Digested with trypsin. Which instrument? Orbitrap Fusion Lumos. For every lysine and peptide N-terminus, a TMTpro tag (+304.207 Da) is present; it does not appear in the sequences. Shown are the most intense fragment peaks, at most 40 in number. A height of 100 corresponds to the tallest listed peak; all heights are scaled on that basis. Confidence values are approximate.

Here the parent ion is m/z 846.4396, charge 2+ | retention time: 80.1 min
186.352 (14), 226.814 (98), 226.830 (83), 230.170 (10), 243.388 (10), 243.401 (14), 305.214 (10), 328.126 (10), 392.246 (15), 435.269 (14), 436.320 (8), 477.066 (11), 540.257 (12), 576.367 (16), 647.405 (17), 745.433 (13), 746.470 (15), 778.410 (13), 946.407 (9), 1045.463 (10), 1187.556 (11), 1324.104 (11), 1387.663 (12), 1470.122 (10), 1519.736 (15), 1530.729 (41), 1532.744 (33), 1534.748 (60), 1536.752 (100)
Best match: SLAAVSSMTMFSR [0.99]
PTMs: only the fixed ones; Chemical formula: C66[13C]7H123N17[15N]2O22S2; Mass error: -3.6 ppm; Cleavages seen: 6 of 12; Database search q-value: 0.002; Measured neutral mass: 1690.865 Da
Ion assignments: cleaved tag = 305.21 | b1 = 392.25 | y4 = 540.26 | b3 = 576.37 | b4 = 647.41 | b5 = 746.47 | y8 = 946.41 | y9 = 1045.46 | y11 = 1187.56